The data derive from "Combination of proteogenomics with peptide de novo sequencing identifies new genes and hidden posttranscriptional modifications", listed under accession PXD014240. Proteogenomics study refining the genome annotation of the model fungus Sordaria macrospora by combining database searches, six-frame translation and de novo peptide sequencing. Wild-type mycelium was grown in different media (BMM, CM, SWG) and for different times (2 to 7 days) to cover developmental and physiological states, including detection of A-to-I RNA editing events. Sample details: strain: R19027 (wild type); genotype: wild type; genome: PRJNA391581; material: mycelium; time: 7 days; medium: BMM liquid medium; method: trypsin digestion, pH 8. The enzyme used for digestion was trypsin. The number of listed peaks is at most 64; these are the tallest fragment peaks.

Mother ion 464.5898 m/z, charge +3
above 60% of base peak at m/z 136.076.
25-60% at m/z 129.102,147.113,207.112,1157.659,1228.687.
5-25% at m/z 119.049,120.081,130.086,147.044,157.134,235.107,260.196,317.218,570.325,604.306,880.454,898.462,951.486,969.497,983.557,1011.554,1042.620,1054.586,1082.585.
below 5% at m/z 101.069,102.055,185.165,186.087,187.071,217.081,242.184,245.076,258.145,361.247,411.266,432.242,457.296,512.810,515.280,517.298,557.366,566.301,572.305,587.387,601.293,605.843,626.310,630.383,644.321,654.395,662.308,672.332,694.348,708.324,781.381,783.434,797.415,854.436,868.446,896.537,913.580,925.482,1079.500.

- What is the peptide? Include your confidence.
  YADESLRPVTIK
Reliability: 0.99
Runners-up: none found

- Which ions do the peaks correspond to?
  Imm-E 102.055, y1-18 129.102, y1-17 130.086, Imm-Y 136.076, y1 147.113, internal AD 187.071, a2 207.112, internal ES 217.081, b2 235.107, y2-18 242.184, internal DE 245.076, y2 260.196, y3 361.247, y8^2 457.296, y9-18^2 512.810, y5 557.366, y10-18^2 570.325, y11-18^2 605.843, y8 913.580, y9 1042.620, y10 1157.659, y11 1228.687

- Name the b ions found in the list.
  b2.

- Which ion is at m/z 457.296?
  m/z 457.296 corresponds to y8^2, i.e. the last 8 residues (SLRPVTIK), charge 2+.